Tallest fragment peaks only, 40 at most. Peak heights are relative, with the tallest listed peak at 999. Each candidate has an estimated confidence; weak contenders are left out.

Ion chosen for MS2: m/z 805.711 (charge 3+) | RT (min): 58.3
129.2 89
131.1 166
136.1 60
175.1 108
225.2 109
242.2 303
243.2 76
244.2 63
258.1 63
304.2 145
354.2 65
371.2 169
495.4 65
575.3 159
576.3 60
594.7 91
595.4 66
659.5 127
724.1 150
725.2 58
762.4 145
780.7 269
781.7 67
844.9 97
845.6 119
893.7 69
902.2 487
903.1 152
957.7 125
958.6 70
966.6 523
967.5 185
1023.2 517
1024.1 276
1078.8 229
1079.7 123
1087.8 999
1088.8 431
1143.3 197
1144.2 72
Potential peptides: {"LQELENELEEAEARADAAEER": "confident"}
PTMs: none | Elemental formula: C98H159N29O42 | Intensity explained: 62% | Bonds covered: 12 of 20 | Protein: Tropomyosin (A0A913Y901) | Taxon: Exaiptasia diaphana
Fragment annotation: 1087.8 y19(2+), 966.6 y17(2+), 1023.2 y18(2+), 902.2 y16(2+), 242.2 b2, 780.7 y14(2+), 371.2 b3, 575.3 y5, 724.1 y13(2+), 762.4 y20-H2O(3+) or y20-NH3(3+), 304.2 y2, 659.5 y12(2+), 225.2 b2-NH3, 175.1 y1, 844.9 y15(2+), 594.7 y11(2+), 595.4 b5-H2O, 354.2 b3-NH3, 576.3 y5 isotope

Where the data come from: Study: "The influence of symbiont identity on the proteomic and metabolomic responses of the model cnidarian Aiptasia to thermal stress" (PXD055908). Taxonomy: Exaiptasia diaphana. The study asks how the identity of the dinoflagellate symbiont (native Breviolum minutum versus non-native Symbiodinium microadriaticum or Durusdinium trenchii) shapes the host proteome and metabolome response of the anemone Aiptasia to heat stress. Inoculated anemones were kept at control temperature or ramped to 32 °C, with 5 replicate jars per symbiont and temperature, and the host fraction was analysed. Conditions of this sample: material: host tissue fraction (symbionts removed). Peptides were produced with trypsin as the protease. Which instrument and fragmentation? Orbitrap Fusion Lumos and HCD. Fragment m/z values are accurate only to about 0.5.